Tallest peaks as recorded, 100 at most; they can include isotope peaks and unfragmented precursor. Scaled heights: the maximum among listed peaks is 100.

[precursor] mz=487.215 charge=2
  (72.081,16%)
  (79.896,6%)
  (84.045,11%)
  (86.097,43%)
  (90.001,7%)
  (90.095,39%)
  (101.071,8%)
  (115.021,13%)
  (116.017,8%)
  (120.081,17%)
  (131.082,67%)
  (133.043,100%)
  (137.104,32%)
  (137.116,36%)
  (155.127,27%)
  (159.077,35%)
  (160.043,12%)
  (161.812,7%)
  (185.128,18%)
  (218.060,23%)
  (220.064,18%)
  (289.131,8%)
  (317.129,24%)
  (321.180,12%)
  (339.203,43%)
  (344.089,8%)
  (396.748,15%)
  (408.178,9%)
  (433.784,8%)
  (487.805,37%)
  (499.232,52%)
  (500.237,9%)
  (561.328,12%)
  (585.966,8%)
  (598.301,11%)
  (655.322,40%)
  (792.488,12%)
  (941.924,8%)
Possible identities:
* SAC[+57.0215]GVC[+57.0215]PGR[+10.0083], 99%
Monoisotopic mass: 972.4145 Da | Matched intensity: 50% | Protein match: Large ribosomal subunit protein eL34 (RPL34, P49207) | Position in protein: 44-52 | Neutral mass: 972.415 Da | Order not shown by the fragments: S1-A2, P7-G8
Assigned peaks:
immonium C(cam): 133.043
a2: 131.082
y4: 499.232
y3: 339.203
y6: 655.322
b2: 159.077
int(C[+57.0215]GV): 317.129
y1: 185.128
immonium V: 72.081
y5: 598.301
y4+i: 500.237
y7^2: 408.178

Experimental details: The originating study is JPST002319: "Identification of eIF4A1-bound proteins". The sample originates from Homo sapiens. Conditions of this sample: strain: HEK293; material: cells; extract: streptavidin pulldown; silac mix: light naive cells vs heavy SBP-tagged eIF4A1-expressing cells. For digestion, trypsin was used. MS used: Q Exactive.